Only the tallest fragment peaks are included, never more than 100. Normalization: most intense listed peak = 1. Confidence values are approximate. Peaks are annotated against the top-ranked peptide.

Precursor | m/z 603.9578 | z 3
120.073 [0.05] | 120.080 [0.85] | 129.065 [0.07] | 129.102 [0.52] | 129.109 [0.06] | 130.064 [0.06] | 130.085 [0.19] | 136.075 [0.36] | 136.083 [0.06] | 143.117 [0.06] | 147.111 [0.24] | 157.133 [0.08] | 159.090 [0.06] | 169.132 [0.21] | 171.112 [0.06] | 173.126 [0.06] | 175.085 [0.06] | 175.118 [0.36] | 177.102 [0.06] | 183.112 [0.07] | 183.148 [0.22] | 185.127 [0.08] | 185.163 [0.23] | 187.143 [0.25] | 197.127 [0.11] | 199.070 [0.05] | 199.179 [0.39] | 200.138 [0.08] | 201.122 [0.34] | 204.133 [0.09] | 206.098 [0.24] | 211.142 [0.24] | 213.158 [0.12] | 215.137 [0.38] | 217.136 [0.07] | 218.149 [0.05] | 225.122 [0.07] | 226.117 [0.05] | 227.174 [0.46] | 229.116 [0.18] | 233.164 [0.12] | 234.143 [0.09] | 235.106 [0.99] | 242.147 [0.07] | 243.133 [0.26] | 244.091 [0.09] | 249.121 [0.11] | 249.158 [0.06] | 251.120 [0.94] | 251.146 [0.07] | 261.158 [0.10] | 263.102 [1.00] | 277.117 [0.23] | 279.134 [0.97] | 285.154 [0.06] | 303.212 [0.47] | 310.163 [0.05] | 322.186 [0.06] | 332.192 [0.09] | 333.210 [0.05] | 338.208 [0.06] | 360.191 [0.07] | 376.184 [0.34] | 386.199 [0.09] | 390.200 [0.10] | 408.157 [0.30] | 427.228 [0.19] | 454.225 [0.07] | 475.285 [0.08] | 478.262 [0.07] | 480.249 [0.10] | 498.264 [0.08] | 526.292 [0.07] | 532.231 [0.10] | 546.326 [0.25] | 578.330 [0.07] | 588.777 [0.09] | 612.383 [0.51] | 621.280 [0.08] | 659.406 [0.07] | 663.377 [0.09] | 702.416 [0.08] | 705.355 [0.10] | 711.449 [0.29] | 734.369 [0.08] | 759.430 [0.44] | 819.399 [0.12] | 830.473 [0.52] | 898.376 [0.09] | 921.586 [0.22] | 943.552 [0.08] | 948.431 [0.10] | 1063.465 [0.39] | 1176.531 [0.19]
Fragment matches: 120.08 F immonium | 175.12 y1 | 251.12 a2 | 303.21 y2 | 390.20 internal FEI | 408.16 b3 | 532.23 y9²⁺ | 588.78 y10²⁺ | 705.36 y6 | 819.40 y7 | 948.43 y8 | 1063.47 y9 | 1176.53 y10
Peptide candidates:
  MFEILLDENSEADKR	99%
Chemical formula: C77H124N20O28S; Theoretical neutral mass: 1808.8615 Da; Precursor error: -5.5 ppm; Bonds covered: 8 of 14; Protein match: Protein unc-45 homolog B (UNC45B, Q8IWX7); Organism: Homo sapiens; Order taken from the database: M1-E3, S10-D13

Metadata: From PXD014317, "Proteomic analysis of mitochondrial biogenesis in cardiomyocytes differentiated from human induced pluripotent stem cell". Organisms in this study: Homo sapiens and Mus musculus. Sample details: material: iPSC-derived cardiomyocytes; time: day 40 of differentiation; extract: mitochondria-enriched protein extract. The enzyme used for digestion was trypsin. MS/MS acquired on Q Exactive.